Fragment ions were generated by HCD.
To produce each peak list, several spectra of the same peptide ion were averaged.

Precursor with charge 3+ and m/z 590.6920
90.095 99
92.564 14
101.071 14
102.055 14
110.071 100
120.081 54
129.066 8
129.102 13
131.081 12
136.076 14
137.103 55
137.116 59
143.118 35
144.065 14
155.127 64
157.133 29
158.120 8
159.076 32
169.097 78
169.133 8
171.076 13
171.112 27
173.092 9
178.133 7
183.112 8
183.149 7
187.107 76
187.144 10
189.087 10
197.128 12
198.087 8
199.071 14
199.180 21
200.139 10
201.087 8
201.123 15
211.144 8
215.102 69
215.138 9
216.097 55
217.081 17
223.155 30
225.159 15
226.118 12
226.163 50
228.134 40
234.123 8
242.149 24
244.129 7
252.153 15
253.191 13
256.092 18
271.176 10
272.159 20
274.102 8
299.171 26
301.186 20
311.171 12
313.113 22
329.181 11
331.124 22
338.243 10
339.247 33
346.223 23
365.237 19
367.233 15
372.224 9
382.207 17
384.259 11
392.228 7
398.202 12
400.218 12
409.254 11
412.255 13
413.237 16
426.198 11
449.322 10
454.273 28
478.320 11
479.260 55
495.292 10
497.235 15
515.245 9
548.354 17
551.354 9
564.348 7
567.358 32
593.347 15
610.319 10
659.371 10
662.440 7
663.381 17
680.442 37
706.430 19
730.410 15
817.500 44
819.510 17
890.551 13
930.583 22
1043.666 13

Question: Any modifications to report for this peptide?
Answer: Yes, it bears a heavy SILAC label on K17.

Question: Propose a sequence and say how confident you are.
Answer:
#1 VDTGGLALLLHLIDLAK[Label:13C(6)15N(2)] | 99%

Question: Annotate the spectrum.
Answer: 110.071 imm H, 137.116 y1-H2O, 155.127 y1, 187.107 a2, 198.087 internal TGG-H2O, 215.102 b2, 216.097 internal TGG, 226.163 y2, 228.134 internal GGL, 242.149 internal GLA, 256.092 internal DTG-H2O, 274.102 internal DTG, 299.171 internal GGLA, 329.181 internal TGGL, 331.124 internal DTGG, 339.247 y3, 409.254 y7++, 413.237 internal IDLA, 454.273 y4, 479.260 internal HLID, 567.358 y5, 593.347 b12-H2O++, 680.442 y6, 817.500 y7, 930.583 y8, 1043.666 y9

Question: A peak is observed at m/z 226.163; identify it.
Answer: m/z 226.163 corresponds to y2, i.e. the last 2 residues (AK), charge 1+.